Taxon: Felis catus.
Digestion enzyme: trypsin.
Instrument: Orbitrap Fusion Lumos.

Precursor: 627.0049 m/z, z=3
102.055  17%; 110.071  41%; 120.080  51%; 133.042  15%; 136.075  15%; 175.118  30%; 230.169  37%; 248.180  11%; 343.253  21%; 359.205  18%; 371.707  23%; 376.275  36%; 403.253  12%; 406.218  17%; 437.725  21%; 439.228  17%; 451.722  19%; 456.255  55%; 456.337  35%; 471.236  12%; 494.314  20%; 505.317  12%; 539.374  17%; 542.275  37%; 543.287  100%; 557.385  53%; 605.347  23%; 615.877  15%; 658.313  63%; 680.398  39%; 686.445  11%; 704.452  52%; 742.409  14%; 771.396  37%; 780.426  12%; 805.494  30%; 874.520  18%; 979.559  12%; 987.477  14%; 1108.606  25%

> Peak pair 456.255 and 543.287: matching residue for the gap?
The separation is 87.032, consistent with serine (S) at residue mass 87.032.

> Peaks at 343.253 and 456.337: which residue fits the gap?
The gap equals 113.084 and corresponds to leucine or isoleucine (L/I), which has a residue mass of 113.084.

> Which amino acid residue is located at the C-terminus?
Arginine (R)

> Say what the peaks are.
102.06 E immonium; 120.08 F immonium; 175.12 y1; 230.17 cleaved tag; 343.25 b1; 359.21 y3; 439.23 y4-NH3; 456.26 y4; 456.34 b2; 539.37 b3-H2O; 543.29 y5; 557.39 b3; 658.31 y6; 686.45 b4-H2O; 704.45 b4; 771.40 y7; 805.49 b5; 874.52 b6-H2O; 979.56 b7; 987.48 y9; 1108.61 b8

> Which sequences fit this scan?
[TMT6plex]-LLTFTSSELDSPPSR
Est. probability: 0.99

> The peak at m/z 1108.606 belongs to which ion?
Assignment for m/z 1108.606: b8, i.e. the first 8 residues (LLTFTSSE), charge 1+.

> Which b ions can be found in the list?
b1, b2, b3, b4, b5, b7 and b8.